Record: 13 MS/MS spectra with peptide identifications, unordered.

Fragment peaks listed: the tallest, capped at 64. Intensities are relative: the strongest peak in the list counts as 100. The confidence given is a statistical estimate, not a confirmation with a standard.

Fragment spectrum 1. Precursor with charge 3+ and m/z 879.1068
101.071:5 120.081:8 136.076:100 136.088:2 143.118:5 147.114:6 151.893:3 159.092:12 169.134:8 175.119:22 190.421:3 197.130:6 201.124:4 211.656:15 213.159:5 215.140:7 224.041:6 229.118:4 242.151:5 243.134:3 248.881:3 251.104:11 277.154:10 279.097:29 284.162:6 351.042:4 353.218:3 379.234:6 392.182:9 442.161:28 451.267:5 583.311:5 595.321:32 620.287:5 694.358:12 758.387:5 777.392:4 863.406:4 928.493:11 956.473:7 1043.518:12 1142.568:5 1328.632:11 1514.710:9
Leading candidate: YDYLVAPVSLWDAVDGLYPHVDK
Match confidence: 0.90
Other contenders: none
Molecular formula: C125H179N27O36
Precursor neutral mass: 2634.299 Da
Residues the ladder does not order: Y1-D2, L4-L10, D12-A13, G16-L17, P19-D22
Fragment matches: 136.076 [Imm-Y] | 147.114 [y1] | 159.092 [Imm-W] | 169.134 [int. PV-CO] | 197.130 [int. PV] | 201.124 [int. SL] | 213.159 [int. LV] | 251.104 [a2] | 277.154 [int. YL] | 279.097 [b2] | 284.162 [int. PVS] | 392.182 [int. DYL] | 442.161 [b3] | 595.321 [y5] | 758.387 [y6] | 928.493 [y8] | 1043.518 [y9] | 1142.568 [y10] | 1328.632 [y12] | 1514.710 [y13]

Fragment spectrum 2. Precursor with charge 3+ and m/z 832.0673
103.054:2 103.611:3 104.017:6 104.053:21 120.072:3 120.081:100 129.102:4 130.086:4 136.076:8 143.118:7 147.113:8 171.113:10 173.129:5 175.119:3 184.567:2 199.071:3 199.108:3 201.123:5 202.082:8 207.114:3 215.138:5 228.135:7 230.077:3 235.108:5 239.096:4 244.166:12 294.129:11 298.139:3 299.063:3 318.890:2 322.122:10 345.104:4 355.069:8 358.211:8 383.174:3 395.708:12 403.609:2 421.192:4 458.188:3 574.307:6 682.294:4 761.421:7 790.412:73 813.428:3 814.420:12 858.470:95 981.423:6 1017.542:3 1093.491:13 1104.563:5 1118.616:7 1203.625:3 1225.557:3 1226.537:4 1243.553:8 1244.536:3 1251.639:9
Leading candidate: C[+71.0371]FVNFTESLMFSNLPTSFNPK
Match confidence: 0.90
Other contenders: none
Precursor neutral mass: 2493.180 Da
Fragment matches: 104.053 [Imm-M] | 120.081 [Imm-F] | 129.102 [y1-H2O] | 130.086 [y1-NH3] | 147.113 [y1] | 171.113 [int. PT-CO] | 173.129 [int. SL-CO] | 199.108 [int. PT] | 201.123 [int. SL] | 202.082 [int. SN] | 207.114 [int. FS-CO] | 228.135 [int. NL] | 235.108 [int. FS] | 244.166 [y2] | 294.129 [a2] | 322.122 [b2] | 358.211 [y3] | 395.708 [y7++] | 421.192 [b3] | 790.412 [y7] | 981.423 [b8-H2O] | 1017.542 [y9] | 1104.563 [y10] | 1226.537 [b10-NH3] | 1243.553 [b10] | 1251.639 [y11]

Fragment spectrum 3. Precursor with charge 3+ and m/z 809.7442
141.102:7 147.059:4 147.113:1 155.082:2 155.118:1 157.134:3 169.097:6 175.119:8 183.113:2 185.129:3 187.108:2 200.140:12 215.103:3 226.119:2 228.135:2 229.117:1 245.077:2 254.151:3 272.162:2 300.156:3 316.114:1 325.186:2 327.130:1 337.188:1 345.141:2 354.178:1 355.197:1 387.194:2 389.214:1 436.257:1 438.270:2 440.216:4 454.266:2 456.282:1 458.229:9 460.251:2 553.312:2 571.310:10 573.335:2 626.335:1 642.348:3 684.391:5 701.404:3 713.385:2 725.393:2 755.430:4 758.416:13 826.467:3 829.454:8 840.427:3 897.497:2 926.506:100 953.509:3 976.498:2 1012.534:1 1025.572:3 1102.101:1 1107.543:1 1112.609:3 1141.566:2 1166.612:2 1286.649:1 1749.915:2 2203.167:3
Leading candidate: ALDSAIIAAADEC[+71.0371]SVPAGGALAVDR
Match confidence: 0.90
Other contenders: none
Precursor neutral mass: 2426.211 Da
Fragment matches: 141.102 [int. PA-CO] | 157.134 [a2] | 169.097 [int. PA] | 175.119 [y1] | 185.129 [b2] | 187.108 [int. SV] | 215.103 [int. VD] | 226.119 [int. PAG] | 229.117 [int. LD] | 245.077 [int. DE] | 272.162 [a3] | 300.156 [b3] | 316.114 [int. ADE] | 325.186 [int. VPAG] | 354.178 [int. PAGGA] | 355.197 [int. SVPA] | 389.214 [y3] | 440.216 [b5-H2O] | 458.229 [b5] | 460.251 [y4] | 571.310 [b6] | 573.335 [y5] | 684.391 [b7] | 755.430 [b8] | 758.416 [y8] | 826.467 [b9] | 829.454 [y9] | 897.497 [b10] | 926.506 [y10] | 976.498 [y20-H2O++] | 1012.534 [b11] | 1025.572 [y11] | 1112.609 [y12] | 1141.566 [b12] | 1286.649 [y13]

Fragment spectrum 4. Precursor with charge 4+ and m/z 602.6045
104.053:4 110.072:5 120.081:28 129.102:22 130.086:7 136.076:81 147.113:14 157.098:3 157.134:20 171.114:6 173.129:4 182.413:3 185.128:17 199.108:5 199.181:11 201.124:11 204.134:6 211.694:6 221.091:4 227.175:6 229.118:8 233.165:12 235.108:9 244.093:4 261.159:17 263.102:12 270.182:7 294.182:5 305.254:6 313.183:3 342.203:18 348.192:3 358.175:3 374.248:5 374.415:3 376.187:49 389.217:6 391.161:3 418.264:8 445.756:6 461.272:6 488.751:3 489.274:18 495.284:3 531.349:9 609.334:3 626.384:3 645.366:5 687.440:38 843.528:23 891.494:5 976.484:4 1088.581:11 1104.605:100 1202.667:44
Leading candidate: LAPTTAIHGVLVDIYGVGVLITGK
Match confidence: 0.90
Other contenders: none
Molecular formula: C112H187N27O31
Precursor neutral mass: 2406.389 Da
Residues the ladder does not order: L1-A2, P3-Y15, G16-V17, G18-V19, I21-T22
Fragment matches: 110.072 [Imm-H] | 129.102 [y1-H2O] | 130.086 [y1-NH3] | 136.076 [Imm-Y] | 147.113 [y1] | 157.134 [a2] | 185.128 [b2] | 201.124 [y4-NH3++] | 204.134 [y2] | 270.182 [int. GVL] | 418.264 [y4] | 495.284 [y10-NH3++] | 531.349 [y5] | 687.440 [y7] | 843.528 [y9]

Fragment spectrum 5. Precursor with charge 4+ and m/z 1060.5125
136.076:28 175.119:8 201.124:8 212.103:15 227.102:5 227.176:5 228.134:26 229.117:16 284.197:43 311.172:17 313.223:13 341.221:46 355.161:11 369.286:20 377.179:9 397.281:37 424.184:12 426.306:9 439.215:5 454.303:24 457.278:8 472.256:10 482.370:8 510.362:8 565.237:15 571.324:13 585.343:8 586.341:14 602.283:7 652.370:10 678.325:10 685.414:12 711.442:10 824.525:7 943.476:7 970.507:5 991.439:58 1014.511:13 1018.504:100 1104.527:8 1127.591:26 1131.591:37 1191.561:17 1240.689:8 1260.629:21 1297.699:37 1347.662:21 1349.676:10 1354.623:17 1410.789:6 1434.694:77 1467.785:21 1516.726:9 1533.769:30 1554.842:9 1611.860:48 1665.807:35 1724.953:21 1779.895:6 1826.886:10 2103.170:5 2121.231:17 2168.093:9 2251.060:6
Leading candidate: EVLPNVPAVAVFDTAFHQTMPEQSYLYSLPYEYYEK
Match confidence: 0.90
Other contenders: none
Molecular formula: C199H284N42O59S
Precursor neutral mass: 4238.021 Da
Residues the ladder does not order: E1-V2, L3-V6, P7-M20, P21-L26, P30-E32, Y34-K36
Fragment matches: 136.076 [Imm-Y] | 201.124 [a2] | 229.117 [b2] | 311.172 [int. PNV] | 341.221 [int. AVAV] | 355.161 [int. PEQ] | 439.215 [y3] | 585.343 [int. PAVAVF] | 602.283 [y4] | 652.370 [b6] | 991.439 [y7] | 1104.527 [y8] | 1191.561 [y9] | 1354.623 [y10] | 1434.694 [b26-NH3++] | 2168.093 [b20]

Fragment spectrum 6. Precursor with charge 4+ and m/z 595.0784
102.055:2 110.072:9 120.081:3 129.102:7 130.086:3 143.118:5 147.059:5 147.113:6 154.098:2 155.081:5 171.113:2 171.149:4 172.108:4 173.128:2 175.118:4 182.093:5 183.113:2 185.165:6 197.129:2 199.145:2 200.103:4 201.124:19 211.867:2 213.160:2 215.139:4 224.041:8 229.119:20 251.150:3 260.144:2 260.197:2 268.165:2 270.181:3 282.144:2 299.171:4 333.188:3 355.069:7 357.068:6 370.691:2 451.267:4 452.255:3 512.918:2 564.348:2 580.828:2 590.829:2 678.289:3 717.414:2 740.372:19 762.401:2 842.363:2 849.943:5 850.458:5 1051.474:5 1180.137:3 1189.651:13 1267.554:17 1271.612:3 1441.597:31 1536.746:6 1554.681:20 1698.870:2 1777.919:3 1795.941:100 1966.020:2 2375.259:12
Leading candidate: QAVIGLPGGC[+71.0371]HLGPRPIDQHIK
Match confidence: 0.90
Other contenders: none
Precursor neutral mass: 2376.284 Da
Fragment matches: 110.072 [Imm-H] | 129.102 [y1-H2O] | 130.086 [y1-NH3] | 147.113 [y1] | 172.108 [a2] | 182.093 [b2-H2O] | 200.103 [b2] | 260.197 [y2] | 268.165 [int. GLP] | 270.181 [int. VIG] | 282.144 [b3-NH3] | 299.171 [b3] | 451.267 [b5-H2O] | 452.255 [b5-NH3] | 564.348 [b6-H2O] | 580.828 [y10++] | 590.829 [precursor-NH3++++] | 849.943 [y15++] | 1698.870 [y15] | 1777.919 [y16-H2O] | 1795.941 [y16] | 1966.020 [y18]

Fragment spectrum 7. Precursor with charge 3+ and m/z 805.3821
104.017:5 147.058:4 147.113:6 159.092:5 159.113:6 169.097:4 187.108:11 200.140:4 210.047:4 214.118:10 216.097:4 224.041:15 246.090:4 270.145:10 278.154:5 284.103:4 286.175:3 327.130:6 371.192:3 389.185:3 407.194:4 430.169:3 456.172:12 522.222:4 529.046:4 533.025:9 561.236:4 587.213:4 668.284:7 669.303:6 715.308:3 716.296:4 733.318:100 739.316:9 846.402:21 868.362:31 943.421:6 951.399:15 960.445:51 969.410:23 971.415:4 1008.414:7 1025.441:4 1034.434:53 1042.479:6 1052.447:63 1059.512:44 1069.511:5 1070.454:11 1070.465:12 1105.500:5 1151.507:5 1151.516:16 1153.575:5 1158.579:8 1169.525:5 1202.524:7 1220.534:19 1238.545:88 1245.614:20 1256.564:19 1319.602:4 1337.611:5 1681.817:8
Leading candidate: C[+71.0371]AADHVAETTVSVVNLPNDEMK
Match confidence: 0.90
Other contenders: none
Precursor neutral mass: 2413.124 Da
Fragment matches: 147.058 [a1] | 147.113 [y1] | 159.113 [int. VS-CO] | 169.097 [int. VS-H2O] | 187.108 [int. VS] | 214.118 [int. VN] | 246.090 [b2] | 278.154 [y2] | 286.175 [int. VSV] | 327.130 [int. PND] | 389.185 [y3-H2O] | 407.194 [y3] | 456.172 [int. PNDE] | 522.222 [y4] | 587.213 [int. PNDEM] | 668.284 [b6] | 715.308 [y6-H2O] | 716.296 [y6-NH3] | 733.318 [y6] | 739.316 [b7] | 846.402 [y7] | 868.362 [b8] | 943.421 [y8-NH3] | 951.399 [b9-H2O] | 960.445 [y8] | 969.410 [b9] | 1042.479 [y9-NH3] | 1052.447 [b10-H2O] | 1059.512 [y9] | 1070.454 [b10] | 1151.516 [b11-H2O] | 1158.579 [y10] | 1169.525 [b11] | 1238.545 [b12-H2O] | 1245.614 [y11] | 1256.564 [b12] | 1337.611 [b13-H2O] | 1681.817 [b16]

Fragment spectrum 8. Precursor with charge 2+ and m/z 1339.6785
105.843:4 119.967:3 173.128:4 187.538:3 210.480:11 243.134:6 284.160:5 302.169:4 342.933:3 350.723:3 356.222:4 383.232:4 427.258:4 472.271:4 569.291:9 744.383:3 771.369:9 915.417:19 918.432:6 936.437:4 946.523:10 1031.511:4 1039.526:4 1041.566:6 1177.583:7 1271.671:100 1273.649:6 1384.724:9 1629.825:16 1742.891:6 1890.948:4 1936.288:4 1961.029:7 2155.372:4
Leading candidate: SLTVGEMAFIC[+71.0371]AIPNNPTLYDPLK
Match confidence: 0.90
Other contenders: none
Precursor neutral mass: 2677.342 Da
Fragment matches: 173.128 [a2] | 284.160 [b3-H2O] | 302.169 [b3] | 383.232 [b4-H2O] | 472.271 [y4] | 569.291 [b6-H2O] | 771.369 [b8-H2O] | 918.432 [b9-H2O] | 936.437 [b9] | 946.523 [y8] | 1031.511 [b10-H2O] | 1271.671 [y11] | 1384.724 [y12] | 1629.825 [y14] | 1742.891 [y15] | 1961.029 [y17]

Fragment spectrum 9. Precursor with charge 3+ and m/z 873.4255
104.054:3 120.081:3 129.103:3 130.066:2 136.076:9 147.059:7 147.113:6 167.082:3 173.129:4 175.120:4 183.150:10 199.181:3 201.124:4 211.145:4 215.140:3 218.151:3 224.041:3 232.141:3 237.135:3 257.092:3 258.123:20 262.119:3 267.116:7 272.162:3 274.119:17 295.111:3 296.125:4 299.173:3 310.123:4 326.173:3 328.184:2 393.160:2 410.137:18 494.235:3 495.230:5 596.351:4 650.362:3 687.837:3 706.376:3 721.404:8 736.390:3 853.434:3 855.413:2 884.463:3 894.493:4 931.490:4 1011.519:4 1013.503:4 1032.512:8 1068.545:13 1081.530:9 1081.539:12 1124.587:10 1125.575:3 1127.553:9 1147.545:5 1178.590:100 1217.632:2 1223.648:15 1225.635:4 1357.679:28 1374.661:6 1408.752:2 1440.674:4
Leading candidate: VHITAQAYENPSEPPMFC[+71.0371]MLLR
Match confidence: 0.90
Other contenders: none
Precursor neutral mass: 2617.255 Da
Fragment matches: 104.054 [Imm-M] | 120.081 [Imm-F] | 136.076 [Imm-Y] | 175.120 [y1] | 237.135 [b2] | 650.362 [b6] | 706.376 [y5] | 721.404 [b7] | 853.434 [y6] | 884.463 [b8] | 1013.503 [b9] | 1081.539 [y8] | 1127.553 [b10] | 1178.590 [y9] | 1440.674 [b13]

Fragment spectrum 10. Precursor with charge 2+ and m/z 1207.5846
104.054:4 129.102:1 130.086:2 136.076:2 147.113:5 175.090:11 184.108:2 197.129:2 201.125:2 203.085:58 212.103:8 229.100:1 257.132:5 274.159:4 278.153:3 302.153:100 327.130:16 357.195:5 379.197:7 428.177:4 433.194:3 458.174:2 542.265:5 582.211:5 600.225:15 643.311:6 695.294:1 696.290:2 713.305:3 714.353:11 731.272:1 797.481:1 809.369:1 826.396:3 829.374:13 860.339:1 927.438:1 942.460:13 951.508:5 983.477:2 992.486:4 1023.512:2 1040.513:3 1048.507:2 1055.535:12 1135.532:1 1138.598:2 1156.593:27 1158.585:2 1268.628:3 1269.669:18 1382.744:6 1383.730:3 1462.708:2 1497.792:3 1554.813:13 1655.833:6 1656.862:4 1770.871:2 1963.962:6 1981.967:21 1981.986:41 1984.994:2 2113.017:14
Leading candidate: MAVMPNDTGDLLTLLDATYTMK
Match confidence: 0.99
Other contenders: none
Molecular formula: C104H172N24O35S3
Precursor neutral mass: 2413.155 Da
Residues the ladder does not order: M1-A2, P5-N6
Fragment matches: 104.054 [Imm-M] | 129.102 [y1-H2O] | 130.086 [y1-NH3] | 136.076 [Imm-Y] | 147.113 [y1] | 175.090 [a2] | 184.108 [int. PN-CO] | 203.085 [b2] | 212.103 [int. PN] | 229.100 [int. MP] | 274.159 [a3] | 278.153 [y2] | 302.153 [b3] | 327.130 [int. PND] | 379.197 [y3] | 428.177 [int. PNDT] | 433.194 [b4] | 458.174 [int. MPND] | 542.265 [y4] | 600.225 [int. PNDTGD] | 643.311 [y5] | 714.353 [y6] | 829.374 [y7] | 942.460 [y8] | 1048.507 [y19-NH3++] | 1055.535 [y9] | 1156.593 [y10] | 1269.669 [y11] | 1382.744 [y12] | 1497.792 [y13] | 1554.813 [y14] | 1655.833 [y15] | 1770.871 [y16] | 1963.962 [y18-H2O] | 1981.986 [y18] | 2113.017 [y19]

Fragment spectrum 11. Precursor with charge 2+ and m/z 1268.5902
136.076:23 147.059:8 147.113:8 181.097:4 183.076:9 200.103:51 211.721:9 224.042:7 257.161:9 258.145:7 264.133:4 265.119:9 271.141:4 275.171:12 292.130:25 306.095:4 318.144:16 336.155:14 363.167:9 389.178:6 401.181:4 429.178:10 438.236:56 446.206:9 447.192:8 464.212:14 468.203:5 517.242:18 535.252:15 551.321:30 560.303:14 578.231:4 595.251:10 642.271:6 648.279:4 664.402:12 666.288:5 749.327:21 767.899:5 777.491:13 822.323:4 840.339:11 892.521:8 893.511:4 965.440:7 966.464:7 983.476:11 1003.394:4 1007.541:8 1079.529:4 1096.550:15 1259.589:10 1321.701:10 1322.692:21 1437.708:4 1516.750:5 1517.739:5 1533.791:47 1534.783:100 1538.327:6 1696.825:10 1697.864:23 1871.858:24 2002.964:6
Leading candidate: AQYTAMC[+71.0371]YPDGGTVDDLLIYQK
Match confidence: 0.90
Other contenders: none
Precursor neutral mass: 2535.166 Da
Fragment matches: 136.076 [Imm-Y] | 147.113 [y1] | 183.076 [b2-NH3] | 200.103 [b2] | 257.161 [y2-H2O] | 258.145 [y2-NH3] | 264.133 [int. QY-CO] | 265.119 [int. YT] | 275.171 [y2] | 292.130 [int. QY] | 306.095 [int. MC[+71.0371]] | 318.144 [int. YTA-H2O] | 336.155 [int. YTA] | 363.167 [b3] | 438.236 [y3] | 446.206 [b4-H2O] | 447.192 [b4-NH3] | 464.212 [b4] | 517.242 [b5-H2O] | 535.252 [b5] | 551.321 [y4] | 648.279 [b6-H2O] | 664.402 [y5] | 666.288 [b6] | 777.491 [y6] | 822.323 [b7-H2O] | 840.339 [b7] | 892.521 [y7] | 1003.394 [b8] | 1007.541 [y8] | 1259.589 [precursor-H2O++] | 1321.701 [y12] | 1516.750 [y14-NH3] | 1533.791 [y14] | 1696.825 [y15]

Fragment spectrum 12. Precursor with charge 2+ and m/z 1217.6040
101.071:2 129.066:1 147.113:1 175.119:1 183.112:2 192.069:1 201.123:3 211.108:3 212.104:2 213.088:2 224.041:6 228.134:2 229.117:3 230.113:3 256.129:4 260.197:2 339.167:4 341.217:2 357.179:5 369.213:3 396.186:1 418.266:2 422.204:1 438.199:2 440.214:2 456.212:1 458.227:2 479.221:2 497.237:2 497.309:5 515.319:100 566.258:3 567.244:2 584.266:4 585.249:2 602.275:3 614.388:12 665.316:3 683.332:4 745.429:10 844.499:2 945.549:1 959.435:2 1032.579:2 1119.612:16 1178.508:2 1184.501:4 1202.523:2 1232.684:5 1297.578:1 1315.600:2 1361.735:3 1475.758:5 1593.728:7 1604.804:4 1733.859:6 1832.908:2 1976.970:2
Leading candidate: EVQTGSVEENEISSTVMVPGTLK
Match confidence: 0.99
Other contenders: none
Molecular formula: C102H172N26O40S
Precursor neutral mass: 2433.193 Da
Residues the ladder does not order: E1-V2, G5-S6, G20-T21
Fragment matches: 101.071 [Imm-Q] | 147.113 [y1] | 201.123 [a2] | 211.108 [b2-H2O] | 212.104 [int. QT-H2O] | 228.134 [int. VQ] | 229.117 [b2] | 230.113 [int. QT] | 256.129 [int. PGT] | 260.197 [y2] | 339.167 [b3-H2O] | 357.179 [b3] | 369.213 [int. PGTL] | 418.266 [y4] | 440.214 [b4-H2O] | 458.227 [b4] | 497.237 [b5-H2O] | 497.309 [y5-H2O] | 515.319 [y5] | 584.266 [b6-H2O] | 585.249 [b6-NH3] | 602.275 [b6] | 614.388 [y6] | 683.332 [b7-H2O] | 745.429 [y7] | 844.499 [y8] | 945.549 [y9] | 959.435 [b9] | 1032.579 [y10] | 1119.612 [y11] | 1184.501 [b11-H2O] | 1202.523 [b11] | 1232.684 [y12] | 1297.578 [b12-H2O] | 1315.600 [b12] | 1361.735 [y13] | 1475.758 [y14] | 1604.804 [y15] | 1733.859 [y16] | 1832.908 [y17] | 1976.970 [y19]

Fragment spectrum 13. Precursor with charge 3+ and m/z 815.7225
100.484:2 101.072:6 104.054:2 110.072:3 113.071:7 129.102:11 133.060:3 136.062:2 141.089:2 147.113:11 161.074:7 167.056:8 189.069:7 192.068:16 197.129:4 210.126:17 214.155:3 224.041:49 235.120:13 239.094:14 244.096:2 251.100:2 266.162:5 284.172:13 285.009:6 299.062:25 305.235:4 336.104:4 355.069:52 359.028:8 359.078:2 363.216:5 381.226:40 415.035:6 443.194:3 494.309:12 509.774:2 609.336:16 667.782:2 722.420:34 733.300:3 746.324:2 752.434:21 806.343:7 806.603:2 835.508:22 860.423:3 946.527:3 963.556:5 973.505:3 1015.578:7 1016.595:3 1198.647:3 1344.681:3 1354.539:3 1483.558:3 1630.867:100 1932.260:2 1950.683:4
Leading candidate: GMM[Oxidation]TTVHSYTNDQQILDLPHK
Match confidence: 0.98
Other contenders: none
Molecular formula: C104H165N29O35S2
Precursor neutral mass: 2444.146 Da
Residues the ladder does not order: G1-M2, T4-D12
Fragment matches: 101.072 [Imm-Q] | 104.054 [Imm-M] | 110.072 [Imm-H] | 129.102 [y1-H2O] | 147.113 [y1] | 161.074 [a2] | 189.069 [b2] | 266.162 [y2-H2O] | 284.172 [y2] | 336.104 [b3] | 363.216 [y3-H2O] | 381.226 [y3] | 494.309 [y4] | 609.336 [y5] | 722.420 [y6] | 835.508 [y7] | 946.527 [y8-NH3] | 963.556 [y8] | 1354.539 [b12]

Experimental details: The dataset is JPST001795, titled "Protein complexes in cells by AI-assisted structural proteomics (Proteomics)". Material from Bacillus subtilis subsp. subtilis str. 168 was analysed. Proteins were digested with trypsin. The measurements were made on Q Exactive.